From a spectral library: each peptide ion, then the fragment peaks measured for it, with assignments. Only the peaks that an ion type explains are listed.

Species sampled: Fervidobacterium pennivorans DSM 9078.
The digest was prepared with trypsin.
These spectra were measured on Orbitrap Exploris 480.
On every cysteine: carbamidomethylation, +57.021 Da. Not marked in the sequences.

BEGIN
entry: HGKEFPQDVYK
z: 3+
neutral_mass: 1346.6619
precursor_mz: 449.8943
#mass/charge, abundance [%], annotation
120.081, 8, immonium F
129.102, 48, y1-H2O
130.086, 10, y1-NH3
136.076, 100, immonium Y
147.113, 13, y1
195.088, 3, b2
310.176, 3, y2
341.146, 3, PQD internal
462.235, 2, GKEF internal
470.220, 3, b8²⁺
577.300, 4, y9²⁺
599.293, 3, b5
749.382, 3, y6
END
Chance of being right: 0.99